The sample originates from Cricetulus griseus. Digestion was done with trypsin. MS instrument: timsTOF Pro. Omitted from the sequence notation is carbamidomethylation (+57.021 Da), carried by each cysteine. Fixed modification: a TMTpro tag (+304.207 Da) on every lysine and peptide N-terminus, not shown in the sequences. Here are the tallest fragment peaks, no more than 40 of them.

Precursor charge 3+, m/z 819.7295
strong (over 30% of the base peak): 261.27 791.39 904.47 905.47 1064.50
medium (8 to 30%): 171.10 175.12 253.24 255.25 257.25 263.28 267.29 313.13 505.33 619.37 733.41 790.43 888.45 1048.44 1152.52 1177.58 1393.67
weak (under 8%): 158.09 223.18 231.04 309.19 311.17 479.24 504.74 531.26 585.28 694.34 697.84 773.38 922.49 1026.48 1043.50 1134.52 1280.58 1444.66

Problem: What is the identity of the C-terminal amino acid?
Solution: It is arginine (R).

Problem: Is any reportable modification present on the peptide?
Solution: No, nothing to report.

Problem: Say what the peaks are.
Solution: 175.12 -> y1+ +R, 694.34 -> y6+, 791.39 -> y7+ +P, 904.47 -> y8+ +L, 1064.50 -> y9+ +C, 1177.58 -> y10+ +L, 505.33 -> b2+ +SI, 619.37 -> b3+ +N, 733.41 -> b4+ +N, 790.43 -> b5+ +G, 905.47 -> b6+ +D, 1152.52 -> b8+ +CS, 1280.58 -> b9+ +Q, 1393.67 -> b10+ +L, 773.38 -> y7-H2O+, 888.45 -> b6-NH3+, 1134.52 -> b8-H2O+

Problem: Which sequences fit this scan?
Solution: SINNGDCSQLCLPTSETTR
Estimated probability: 99%

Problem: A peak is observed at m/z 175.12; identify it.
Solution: The peak at m/z 175.12 is the ion y1+, which here means the last residue (R), charge 1+.

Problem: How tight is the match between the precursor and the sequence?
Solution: The m/z calculates to 819.7272, so the error is +2.9 ppm.

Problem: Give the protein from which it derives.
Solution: Prolow-density lipoprotein receptor-related protein 1 (Lrp1, A0A8C2LX46), residues 1851 to 1869; the same sequence is also encoded elsewhere (other genes: 1).